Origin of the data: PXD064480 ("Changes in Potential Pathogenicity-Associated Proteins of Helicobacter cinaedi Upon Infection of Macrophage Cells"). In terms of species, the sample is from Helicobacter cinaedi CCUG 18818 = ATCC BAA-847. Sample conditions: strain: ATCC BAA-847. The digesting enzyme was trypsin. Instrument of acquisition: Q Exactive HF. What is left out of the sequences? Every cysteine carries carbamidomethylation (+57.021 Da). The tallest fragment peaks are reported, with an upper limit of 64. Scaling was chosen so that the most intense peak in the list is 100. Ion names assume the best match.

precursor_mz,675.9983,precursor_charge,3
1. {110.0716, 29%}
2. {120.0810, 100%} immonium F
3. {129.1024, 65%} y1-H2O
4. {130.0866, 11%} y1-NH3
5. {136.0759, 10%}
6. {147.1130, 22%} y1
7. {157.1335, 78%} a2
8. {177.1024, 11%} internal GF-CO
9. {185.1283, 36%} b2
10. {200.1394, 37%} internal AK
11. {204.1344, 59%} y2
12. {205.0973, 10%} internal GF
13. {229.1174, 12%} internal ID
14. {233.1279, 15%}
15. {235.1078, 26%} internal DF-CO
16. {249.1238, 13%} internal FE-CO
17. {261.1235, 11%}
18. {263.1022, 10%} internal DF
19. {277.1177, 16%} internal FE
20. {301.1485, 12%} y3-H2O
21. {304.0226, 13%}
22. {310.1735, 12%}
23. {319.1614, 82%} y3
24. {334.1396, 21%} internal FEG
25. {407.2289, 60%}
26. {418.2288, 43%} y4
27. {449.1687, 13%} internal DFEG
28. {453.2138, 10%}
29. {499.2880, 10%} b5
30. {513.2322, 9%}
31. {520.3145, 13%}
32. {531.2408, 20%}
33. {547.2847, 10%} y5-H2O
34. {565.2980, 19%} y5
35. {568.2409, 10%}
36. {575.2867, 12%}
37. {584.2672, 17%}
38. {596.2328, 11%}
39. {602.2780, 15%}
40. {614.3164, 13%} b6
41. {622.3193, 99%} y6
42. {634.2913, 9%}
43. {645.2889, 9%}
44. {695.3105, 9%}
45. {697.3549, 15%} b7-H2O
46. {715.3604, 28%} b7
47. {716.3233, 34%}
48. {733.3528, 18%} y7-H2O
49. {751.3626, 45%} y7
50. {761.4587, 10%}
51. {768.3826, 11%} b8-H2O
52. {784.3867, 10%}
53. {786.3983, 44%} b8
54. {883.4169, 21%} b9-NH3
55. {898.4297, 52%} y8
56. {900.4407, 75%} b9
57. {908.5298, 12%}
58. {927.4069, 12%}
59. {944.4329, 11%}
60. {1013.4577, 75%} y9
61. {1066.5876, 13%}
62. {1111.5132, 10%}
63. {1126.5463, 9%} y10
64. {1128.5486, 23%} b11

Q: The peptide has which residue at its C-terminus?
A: Lysine, i.e. K.

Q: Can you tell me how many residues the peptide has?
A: 19 residues in total.

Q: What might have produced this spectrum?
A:
* ALAKDDTANIDFEGFVDGK (prob. 0.99)
Likely also present: KDSMIHSYSAFIQLPYK (3+), giving y2 310.1735, y3 407.2289, y4 520.3145, b5 575.2867, y6 761.4587, y7 908.5298, y9 1066.5876